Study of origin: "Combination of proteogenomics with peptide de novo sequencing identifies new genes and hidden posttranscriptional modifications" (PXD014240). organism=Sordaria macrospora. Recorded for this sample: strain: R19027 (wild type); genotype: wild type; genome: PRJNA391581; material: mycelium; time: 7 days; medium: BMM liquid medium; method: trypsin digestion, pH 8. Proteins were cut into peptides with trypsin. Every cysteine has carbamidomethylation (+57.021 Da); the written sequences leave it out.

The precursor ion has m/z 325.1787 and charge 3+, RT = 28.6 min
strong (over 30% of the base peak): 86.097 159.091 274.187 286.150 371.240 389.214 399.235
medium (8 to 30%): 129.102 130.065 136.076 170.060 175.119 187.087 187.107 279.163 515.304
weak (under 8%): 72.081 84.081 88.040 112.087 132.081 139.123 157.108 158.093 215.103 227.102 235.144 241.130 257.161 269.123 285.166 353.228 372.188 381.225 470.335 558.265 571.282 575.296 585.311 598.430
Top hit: RELWDVR - 99%
Modifications: none
Chemical formula: C43H68N14O12
Monoisotopic mass: 972.5141 Da
Mass error: +0.2 ppm
Explained intensity: 80%
Cleavages seen: 5 of 6
Residues the ladder does not order: R1-E2
What each peak is:
y2: 274.19
immonium W: 159.09
b2: 286.15
y3: 389.21
b3: 399.24
a3: 371.24
immonium L/I: 86.10
y1: 175.12
int DV-CO: 187.11
y4-NH3: 558.27
y4: 575.30
immonium V: 72.08
y2-NH3: 257.16
b3-H2O: 381.23
y1-NH3: 158.09
y1-H2O: 157.11
immonium R-NH3: 112.09
b2-NH3: 269.12
int DV: 215.10
immonium D: 88.04
b4: 585.31
y3-NH3: 372.19